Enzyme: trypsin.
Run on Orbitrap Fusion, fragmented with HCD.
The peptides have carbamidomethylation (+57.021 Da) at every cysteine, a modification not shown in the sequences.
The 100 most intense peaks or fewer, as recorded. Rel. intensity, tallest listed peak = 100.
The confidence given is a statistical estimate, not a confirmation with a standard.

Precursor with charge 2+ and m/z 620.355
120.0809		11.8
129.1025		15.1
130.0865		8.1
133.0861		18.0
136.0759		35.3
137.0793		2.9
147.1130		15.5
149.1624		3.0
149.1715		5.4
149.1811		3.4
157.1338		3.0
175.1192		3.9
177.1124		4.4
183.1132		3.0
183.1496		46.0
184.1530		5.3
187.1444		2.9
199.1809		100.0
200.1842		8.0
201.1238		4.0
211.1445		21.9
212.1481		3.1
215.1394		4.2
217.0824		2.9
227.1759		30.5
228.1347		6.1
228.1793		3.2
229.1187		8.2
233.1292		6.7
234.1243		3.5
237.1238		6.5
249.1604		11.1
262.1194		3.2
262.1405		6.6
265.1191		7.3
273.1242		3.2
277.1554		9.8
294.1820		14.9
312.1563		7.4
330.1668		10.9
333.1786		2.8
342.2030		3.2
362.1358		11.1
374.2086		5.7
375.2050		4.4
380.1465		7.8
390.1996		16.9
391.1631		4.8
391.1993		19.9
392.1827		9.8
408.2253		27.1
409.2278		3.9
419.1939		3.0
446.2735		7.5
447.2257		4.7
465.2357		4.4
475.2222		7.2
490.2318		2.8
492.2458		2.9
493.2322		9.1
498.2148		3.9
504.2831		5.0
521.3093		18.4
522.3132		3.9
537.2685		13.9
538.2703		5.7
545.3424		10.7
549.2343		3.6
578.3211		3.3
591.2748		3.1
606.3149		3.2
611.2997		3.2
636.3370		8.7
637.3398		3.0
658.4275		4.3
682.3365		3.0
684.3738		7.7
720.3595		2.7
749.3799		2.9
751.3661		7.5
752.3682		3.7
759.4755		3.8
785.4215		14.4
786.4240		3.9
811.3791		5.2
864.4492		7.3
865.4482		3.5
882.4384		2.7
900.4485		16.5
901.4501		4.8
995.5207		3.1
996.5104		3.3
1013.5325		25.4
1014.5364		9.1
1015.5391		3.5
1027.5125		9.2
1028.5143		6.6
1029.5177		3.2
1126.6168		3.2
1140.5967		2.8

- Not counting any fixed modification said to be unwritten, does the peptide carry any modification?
  None to report.

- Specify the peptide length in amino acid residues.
  10 residues long.

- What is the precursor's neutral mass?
  Neutral mass = 2 × (m/z − 1.00728) = 1238.695 Da.

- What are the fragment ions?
  147.1130 is y1 +K, 294.1820 is y2 +F, 408.2253 is y3 +N, 521.3093 is y4 +L, 684.3738 is y5 +Y, 785.4215 is y6 +T, 900.4485 is y7 +D, 1013.5325 is y8 +L, 1126.6168 is y9 +I, 227.1759 is b2 +II, 129.1025 is y1-H2O, 130.0865 is y1-NH3, 277.1554 is y2-NH3, 391.1993 is y3-NH3, 504.2831 is y4-NH3, 882.4384 is y7-H2O, 995.5207 is y8-H2O, 996.5104 is y8-NH3, 199.1809 is a2, 201.1238 is internal-LD-CO, 217.0824 is internal-DT, 228.1347 is internal-LN, 229.1187 is internal-LD, 234.1243 is internal-NF-CO, 237.1238 is internal-TY-CO, 262.1194 is internal-NF, 265.1191 is internal-TY, 312.1563 is internal-LDT-H2O, 330.1668 is internal-LDT, 342.2030 is internal-ILD, 362.1358 is internal-DTY-H2O, 375.2050 is internal-LNF, 380.1465 is internal-DTY, 492.2458 is internal-TYLN, 493.2322 is internal-LDTY, 538.2703 is internal-YLNF, 120.0809 is imm F, 136.0759 is imm Y, 137.0793 is imm Y isotope, 200.1842 is a2 isotope, 228.1793 is b2 isotope, 409.2278 is y3 isotope, 522.3132 is y4 isotope, 786.4240 is y6 isotope, 901.4501 is y7 isotope, 1014.5364 is y8 isotope, 1015.5391 is y8 2nd isotope

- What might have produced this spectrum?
  IILDTYLNFK
Match probability: 99%

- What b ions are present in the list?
  b2.

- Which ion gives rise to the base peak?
  The peak at m/z 199.1809 is the ion a2, which here means the first 2 residues (II), charge 1+, minus CO.

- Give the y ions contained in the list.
  y1, y2, y3, y4, y5, y6, y7, y8 and y9.